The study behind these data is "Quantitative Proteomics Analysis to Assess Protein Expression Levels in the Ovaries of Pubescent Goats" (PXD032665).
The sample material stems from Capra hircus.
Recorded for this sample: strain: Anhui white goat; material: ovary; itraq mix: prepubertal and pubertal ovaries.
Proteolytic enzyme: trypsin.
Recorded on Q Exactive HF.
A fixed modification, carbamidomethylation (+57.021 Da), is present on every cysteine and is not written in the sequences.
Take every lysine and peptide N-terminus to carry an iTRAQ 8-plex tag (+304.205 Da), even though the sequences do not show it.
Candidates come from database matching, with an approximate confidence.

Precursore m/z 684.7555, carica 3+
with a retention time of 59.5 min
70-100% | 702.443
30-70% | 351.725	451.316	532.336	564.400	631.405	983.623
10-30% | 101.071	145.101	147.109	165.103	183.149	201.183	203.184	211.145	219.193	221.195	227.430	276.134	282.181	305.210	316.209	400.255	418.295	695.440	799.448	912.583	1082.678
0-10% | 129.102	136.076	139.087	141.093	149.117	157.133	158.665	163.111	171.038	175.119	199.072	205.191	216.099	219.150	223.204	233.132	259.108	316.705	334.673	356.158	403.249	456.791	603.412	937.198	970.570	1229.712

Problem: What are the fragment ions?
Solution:
451.32,y1 +K
564.40,y2 +L
695.44,y3 +M
970.57,y5 +FQ
418.30,b1 +L
532.34,b2 +N
631.41,b3 +V
702.44,b4 +A
912.58,b6 +PL
983.62,b7 +A
1082.68,b8 +V
603.41,a3
183.15,int PL-CO
211.15,int PL
276.13,int FQ
282.18,int APL
101.07,imm Q
305.21,whole tag

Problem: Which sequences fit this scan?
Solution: LNVAPLAVFQMLK, probability 99%